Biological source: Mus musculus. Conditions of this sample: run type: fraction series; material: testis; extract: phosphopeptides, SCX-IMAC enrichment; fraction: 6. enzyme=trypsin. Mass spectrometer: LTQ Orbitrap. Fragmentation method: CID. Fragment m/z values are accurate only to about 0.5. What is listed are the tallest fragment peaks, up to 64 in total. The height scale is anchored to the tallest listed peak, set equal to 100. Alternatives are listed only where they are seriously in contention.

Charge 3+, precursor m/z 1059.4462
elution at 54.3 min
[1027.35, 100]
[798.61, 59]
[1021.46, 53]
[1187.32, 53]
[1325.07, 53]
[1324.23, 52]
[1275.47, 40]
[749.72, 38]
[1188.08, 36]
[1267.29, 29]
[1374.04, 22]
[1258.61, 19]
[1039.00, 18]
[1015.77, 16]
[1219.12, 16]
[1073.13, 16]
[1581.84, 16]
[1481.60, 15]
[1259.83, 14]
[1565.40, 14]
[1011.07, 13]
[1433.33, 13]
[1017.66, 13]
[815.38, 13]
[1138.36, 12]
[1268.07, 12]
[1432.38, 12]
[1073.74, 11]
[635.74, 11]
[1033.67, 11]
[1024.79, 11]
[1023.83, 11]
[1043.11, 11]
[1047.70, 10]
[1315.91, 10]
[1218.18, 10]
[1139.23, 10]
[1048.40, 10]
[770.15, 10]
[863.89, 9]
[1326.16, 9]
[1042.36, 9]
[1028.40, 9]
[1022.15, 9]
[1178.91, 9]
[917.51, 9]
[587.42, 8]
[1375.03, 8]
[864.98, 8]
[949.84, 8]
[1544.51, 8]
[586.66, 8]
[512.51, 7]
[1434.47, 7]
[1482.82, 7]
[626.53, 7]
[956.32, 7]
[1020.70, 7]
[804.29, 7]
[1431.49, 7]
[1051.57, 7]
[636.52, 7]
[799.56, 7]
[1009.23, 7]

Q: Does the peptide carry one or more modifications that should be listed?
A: Yes. To be listed: carbamidomethylation on C7, carbamidomethylation on C11 and phosphorylation on S24.

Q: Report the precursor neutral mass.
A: 3175.317 Da, where the mass equals 3 times (m/z − 1.00728).

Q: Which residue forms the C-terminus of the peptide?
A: That is glutamate (E).

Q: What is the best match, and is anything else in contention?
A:
1. TNTNVNC(cam)PIEC(cam)FMPLDVQADRDDS(ph)RE (near certain)

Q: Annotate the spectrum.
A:
635.74 y10++
798.61 y13++
863.89 y14++
1017.66 y16++
1187.32 y19++
1267.29 y20++
1324.23 y21++
1374.04 y22++
804.29 b7
1581.84 b13
1218.18 y20-H3PO4++
1325.07 y22-H3PO4++
749.72 y12++ or y13-H3PO4++
1138.36 y18++ or y19-H3PO4++
1275.47 y21-H3PO4++ or a11
1481.60 y12-NH3 or y24++

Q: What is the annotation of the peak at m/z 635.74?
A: It is y10++ at m/z 635.74: the last 10 residues (VQADRDDSRE), charge 2+.

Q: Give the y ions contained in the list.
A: y10, y13, y14, y16, y19, y20, y21 and y22.